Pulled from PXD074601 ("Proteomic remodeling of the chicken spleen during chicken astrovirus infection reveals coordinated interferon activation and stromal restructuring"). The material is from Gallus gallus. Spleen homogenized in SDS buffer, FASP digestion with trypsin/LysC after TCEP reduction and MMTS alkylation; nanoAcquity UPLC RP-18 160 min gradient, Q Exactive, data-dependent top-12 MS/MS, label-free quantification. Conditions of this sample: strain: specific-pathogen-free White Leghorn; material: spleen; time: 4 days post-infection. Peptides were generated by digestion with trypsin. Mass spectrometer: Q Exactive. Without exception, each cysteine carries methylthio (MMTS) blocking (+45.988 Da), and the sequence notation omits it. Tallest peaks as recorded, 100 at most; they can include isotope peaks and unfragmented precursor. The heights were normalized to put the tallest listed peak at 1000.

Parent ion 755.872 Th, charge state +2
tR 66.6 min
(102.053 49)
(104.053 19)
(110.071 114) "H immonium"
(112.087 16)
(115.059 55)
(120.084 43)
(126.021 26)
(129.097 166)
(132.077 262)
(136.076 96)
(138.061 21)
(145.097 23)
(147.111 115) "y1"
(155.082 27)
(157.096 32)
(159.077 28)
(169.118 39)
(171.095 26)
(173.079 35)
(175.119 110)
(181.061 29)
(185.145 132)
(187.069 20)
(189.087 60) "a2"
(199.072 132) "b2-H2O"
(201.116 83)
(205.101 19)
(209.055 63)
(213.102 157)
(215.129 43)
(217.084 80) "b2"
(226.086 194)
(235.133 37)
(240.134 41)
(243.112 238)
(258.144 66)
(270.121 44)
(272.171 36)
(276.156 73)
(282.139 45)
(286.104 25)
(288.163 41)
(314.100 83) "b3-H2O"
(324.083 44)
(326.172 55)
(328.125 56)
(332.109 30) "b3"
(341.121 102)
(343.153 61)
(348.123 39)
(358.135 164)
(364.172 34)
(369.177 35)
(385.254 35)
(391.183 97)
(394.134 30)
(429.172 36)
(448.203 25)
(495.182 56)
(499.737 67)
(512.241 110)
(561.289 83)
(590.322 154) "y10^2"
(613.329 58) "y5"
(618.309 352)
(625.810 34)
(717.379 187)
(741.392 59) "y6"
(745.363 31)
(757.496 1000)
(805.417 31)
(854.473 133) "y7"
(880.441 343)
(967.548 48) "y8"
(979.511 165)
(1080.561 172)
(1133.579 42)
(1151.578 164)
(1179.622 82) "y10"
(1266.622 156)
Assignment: DTDPDIIQTHLDK
Conf.: 0.99
Modified residues: none; Matched intensity: 15%; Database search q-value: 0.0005; From protein: Utrophin (UTRN, A0A8V0XEV5); Protein positions: 1462-1474; Protein's organism: Gallus gallus; Stretches of unproven order: D1-T2, P4-D5, T9-D12
Another precursor seems to contribute: NQDATVYVGGLDEK [z=2] - y2 276.156, b3 358.135, y3 391.183, b4 429.172, y5 561.289, y6 618.309, y7 717.379, y8 880.441, y9 979.511, y10 1080.561, y12 1266.622